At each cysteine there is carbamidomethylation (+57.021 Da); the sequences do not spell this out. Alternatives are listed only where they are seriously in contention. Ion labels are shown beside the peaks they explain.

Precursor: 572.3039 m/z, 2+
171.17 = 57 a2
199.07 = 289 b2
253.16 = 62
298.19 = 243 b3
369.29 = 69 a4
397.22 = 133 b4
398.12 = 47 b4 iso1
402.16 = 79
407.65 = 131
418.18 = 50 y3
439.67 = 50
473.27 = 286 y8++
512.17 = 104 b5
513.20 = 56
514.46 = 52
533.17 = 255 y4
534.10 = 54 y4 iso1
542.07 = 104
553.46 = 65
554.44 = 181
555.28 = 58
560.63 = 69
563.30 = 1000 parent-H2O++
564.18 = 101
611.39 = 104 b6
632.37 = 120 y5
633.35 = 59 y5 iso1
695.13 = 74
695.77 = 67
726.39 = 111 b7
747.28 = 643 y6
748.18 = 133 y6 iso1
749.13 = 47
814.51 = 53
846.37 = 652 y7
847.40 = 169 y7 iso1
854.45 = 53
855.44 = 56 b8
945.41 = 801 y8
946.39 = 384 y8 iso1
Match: VVVVDVDENR (99%)
Modified residues: none
Formula: C48H82N14O18
Calculated monoisotopic mass: 1142.5932 Da
Error: +0.1 ppm
Share of listed intensity explained: 82%
Backbone bonds with an ion: 7 of 9
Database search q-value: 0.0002
Protein: Enoyl reductase (ER) domain-containing protein (KP509_12G095400, A0A8T2TLK0)
Residues: 248-257
Species: Ceratopteris richardii
Measured neutral mass: 1142.593 Da
Stretches of unproven order: N9-R10

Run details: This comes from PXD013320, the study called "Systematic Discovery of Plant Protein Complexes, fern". Organism: Ceratopteris richardii. Sample conditions: run type: fraction series; material: frond extract; extract: native extract, size exclusion chromatography. The sample was digested using trypsin. MS instrument: Orbitrap Fusion. Fragment m/z values are accurate only to about 0.5.